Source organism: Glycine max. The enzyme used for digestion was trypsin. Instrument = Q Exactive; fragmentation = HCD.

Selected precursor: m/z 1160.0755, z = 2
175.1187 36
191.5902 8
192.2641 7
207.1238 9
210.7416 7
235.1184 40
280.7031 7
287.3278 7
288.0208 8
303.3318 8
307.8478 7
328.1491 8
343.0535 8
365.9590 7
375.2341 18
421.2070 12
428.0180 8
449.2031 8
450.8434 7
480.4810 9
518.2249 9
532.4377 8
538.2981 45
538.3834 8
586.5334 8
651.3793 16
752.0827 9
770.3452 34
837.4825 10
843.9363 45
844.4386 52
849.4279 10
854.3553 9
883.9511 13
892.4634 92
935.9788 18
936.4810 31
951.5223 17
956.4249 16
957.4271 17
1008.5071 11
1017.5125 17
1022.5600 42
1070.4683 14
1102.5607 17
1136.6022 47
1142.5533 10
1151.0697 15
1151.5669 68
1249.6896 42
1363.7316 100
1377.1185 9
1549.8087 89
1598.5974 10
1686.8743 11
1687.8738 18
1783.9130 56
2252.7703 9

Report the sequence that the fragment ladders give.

Precursor (2+) at m/z 1160.0755: neutral mass 2318.136 Da.

In the y series, reading runs from the C-terminus and begins at water plus a proton (19.018):
y1 175.1187: +156.1009 = R
y3 375.2341: +200.1154 = a gap (could be L/I + S, or T + V, in either order)
y4 538.2981: +163.0640 = Y
y5 651.3793: +113.0812 = L/I
y7 837.4825: +186.1032 = a gap (could be S + V, in either order)
y8 951.5223: +114.0398 = N
y9 1022.5600: +71.0377 = A
y10 1136.6022: +114.0422 = N
y11 1249.6896: +113.0874 = L/I
y12 1363.7316: +114.0420 = N
y13 1549.8087: +186.0771 = W
y14 1686.8743: +137.0656 = H
y15 1783.9130: +97.0387 = P
Beyond the last y ion, up to the whole peptide (MH+): 535.23 = an unread stretch

Here is the b series, read from the N-terminus and starting from a proton (1.007):
b? 449.2031: +448.1958 = an unread stretch
b? 770.3452: +321.1421 = an unread stretch
b? 956.4249: +186.0797 = W
b? 1070.4683: +114.0434 = N

Given the precursor mass, the b ion at 449.2031 and the y ion at 1783.9130 break bonds that are 87.03 apart: S

These steps get as far as [448.1958 Da]SPHWNLNAN[186.1032 Da]LY[200.1154 Da]R, leaving the gaps open. Any L could be I.

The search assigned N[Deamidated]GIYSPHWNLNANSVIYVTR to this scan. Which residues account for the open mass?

Gap 448.1958 -> N[Deamidated]GIY (448.196)
Gap 186.1032 -> SV (186.100)
Gap 200.1154 -> VT (200.116)
Peptide mass: 2318.144 Da (calculated).

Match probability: 0.99
Peaks accounted for:
| m/z | ion |
|---|---|
| 175.12 | y1+ |
| 375.23 | y3+ |
| 538.30 | y4+ |
| 651.38 | y5+ |
| 837.48 | y7+ |
| 951.52 | y8+ |
| 1022.56 | y9+ |
| 1136.60 | y10+ |
| 1249.69 | y11+ |
| 1363.73 | y12+ |
| 1549.81 | y13+ |
| 1686.87 | y14+ |
| 843.94 | y14++ |
| 1783.91 | y15+ |
| 892.46 | y15++ |
| 935.98 | y16++ |
| 1017.51 | y17++ |
| 1102.56 | y19++ |
| 449.20 | b4+ |
| 770.35 | b7+ |
| 956.42 | b8+ |
| 1070.47 | b9+ |
| 883.95 | y15-NH3++ |
| 1008.51 | y17-H2O++ |
| 518.22 | b5-H2O+ |
| 421.21 | a4+ |
| 1151.07 | precursor-H2O++ |
| 1151.57 | precursor-NH3++ |
| 207.12 | int. PH-CO |
| 235.12 | int. PH |
| 844.44 | y14++ isotope |
| 936.48 | y16++ isotope |
| 957.43 | b8+ isotope |
| 1687.87 | y14+ isotope |